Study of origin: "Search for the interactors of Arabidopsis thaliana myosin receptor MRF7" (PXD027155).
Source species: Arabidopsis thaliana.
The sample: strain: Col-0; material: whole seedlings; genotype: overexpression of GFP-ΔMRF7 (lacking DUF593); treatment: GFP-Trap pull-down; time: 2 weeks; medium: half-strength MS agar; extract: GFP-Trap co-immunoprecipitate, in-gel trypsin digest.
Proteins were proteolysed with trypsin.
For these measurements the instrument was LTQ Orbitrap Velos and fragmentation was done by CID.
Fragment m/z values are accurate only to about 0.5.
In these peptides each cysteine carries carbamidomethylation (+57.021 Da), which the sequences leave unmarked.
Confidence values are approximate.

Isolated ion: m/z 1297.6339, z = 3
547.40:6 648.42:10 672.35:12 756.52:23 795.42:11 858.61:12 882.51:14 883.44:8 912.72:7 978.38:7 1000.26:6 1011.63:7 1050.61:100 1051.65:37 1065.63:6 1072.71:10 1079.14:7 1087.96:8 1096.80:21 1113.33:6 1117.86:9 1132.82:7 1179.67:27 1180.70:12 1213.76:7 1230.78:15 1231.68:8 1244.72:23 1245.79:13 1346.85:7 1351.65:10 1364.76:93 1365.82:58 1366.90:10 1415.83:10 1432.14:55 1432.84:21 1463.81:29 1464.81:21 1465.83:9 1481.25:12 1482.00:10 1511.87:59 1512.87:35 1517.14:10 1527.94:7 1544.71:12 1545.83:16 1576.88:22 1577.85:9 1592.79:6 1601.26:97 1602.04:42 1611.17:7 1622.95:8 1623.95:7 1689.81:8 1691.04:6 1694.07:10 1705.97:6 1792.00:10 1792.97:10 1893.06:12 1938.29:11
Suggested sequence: DSNTSSVPAAVPSHSTGENVSAGVQPGLGDDVSVAQINAR
Certainty: 90%
Mods: none | Elemental formula: C160H260N50O63 | Cleavages seen: 9 of 39 | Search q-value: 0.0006 | Precursor neutral mass: 3889.880 Da
Interpreted peaks:
547.40 6 none
648.42 10 none
672.35 12 y6
756.52 23 y15++
795.42 11 none
858.61 12 y8
882.51 14 none
883.44 8 none
912.72 7 none
978.38 7 none
1000.26 6 none
1011.63 7 none
1050.61 100 none
1051.65 37 none
1065.63 6 none
1072.71 10 y10
1079.14 7 none
1087.96 8 none
1096.80 21 none
1113.33 6 none
1117.86 9 none
1132.82 7 none
1179.67 27 none
1180.70 12 none
1213.76 7 b13
1230.78 15 none
1231.68 8 none
1244.72 23 y12
1245.79 13 y12 isotope
1346.85 7 none
1351.65 10 none
1364.76 93 none
1365.82 58 none
1366.90 10 none
1415.83 10 none
1432.14 55 y29++
1432.84 21 none
1463.81 29 none
1464.81 21 none
1465.83 9 none
1481.25 12 y30++
1482.00 10 none
1511.87 59 y15
1512.87 35 y15 isotope
1517.14 10 b32++ or y31++
1527.94 7 none
1544.71 12 none
1545.83 16 none
1576.88 22 none
1577.85 9 none
1592.79 6 none
1601.26 97 y33++ or b34-H2O++
1602.04 42 none
1611.17 7 none
1622.95 8 y16-NH3
1623.95 7 y16-NH3 isotope
1689.81 8 none
1691.04 6 none
1694.07 10 y35++
1705.97 6 none
1792.00 10 none
1792.97 10 none
1893.06 12 none
1938.29 11 none